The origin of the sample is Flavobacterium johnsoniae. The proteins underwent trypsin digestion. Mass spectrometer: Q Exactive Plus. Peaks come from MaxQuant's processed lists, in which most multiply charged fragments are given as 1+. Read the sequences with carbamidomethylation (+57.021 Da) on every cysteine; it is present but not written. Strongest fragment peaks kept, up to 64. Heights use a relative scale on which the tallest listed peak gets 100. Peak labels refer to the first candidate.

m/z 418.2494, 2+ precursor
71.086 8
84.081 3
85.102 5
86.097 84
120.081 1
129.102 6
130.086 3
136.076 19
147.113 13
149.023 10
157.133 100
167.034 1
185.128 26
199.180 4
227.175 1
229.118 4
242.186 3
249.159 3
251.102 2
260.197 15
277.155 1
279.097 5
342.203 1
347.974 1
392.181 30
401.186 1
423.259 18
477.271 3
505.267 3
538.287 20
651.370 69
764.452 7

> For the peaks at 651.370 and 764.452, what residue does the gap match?
Delta = 113.082; match: leucine or isoleucine (L/I) (residue mass 113.084).

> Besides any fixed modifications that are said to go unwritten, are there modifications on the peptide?
Nope.

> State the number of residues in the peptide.
The peptide has 7 residues.

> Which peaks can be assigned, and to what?
y1 +K = 147.11; y2 +L = 260.20; y3 +Y = 423.26; y4 +D = 538.29; y5 +L = 651.37; y6 +L = 764.45; b2 +AL = 185.13; y1-H2O = 129.10; y1-NH3 = 130.09; y2-H2O = 242.19; a2 = 157.13; int. LL-CO = 199.18; int. LL = 227.18; int. LD = 229.12; int. YL-CO = 249.16; int. DY-CO = 251.10; int. YL = 277.16; int. DY = 279.10; int. LLD = 342.20; int. LDY = 392.18; int. LLDY = 505.27; imm K-NH3 = 84.08; imm L/I = 86.10; imm Y = 136.08

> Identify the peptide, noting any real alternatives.
ALLDYLK [0.90]; or AIIDYLK [0.10]
The I/L forms fit the peaks equally well.

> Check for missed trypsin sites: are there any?
No site was missed.

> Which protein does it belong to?
Small ribosomal subunit protein uS15 (rpsO, A5FJZ2), residues 64 to 70.

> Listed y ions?
y1, y2, y3, y4, y5 and y6.

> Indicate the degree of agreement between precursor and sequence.
m/z (calc) = 418.2498; error = -1.0 ppm.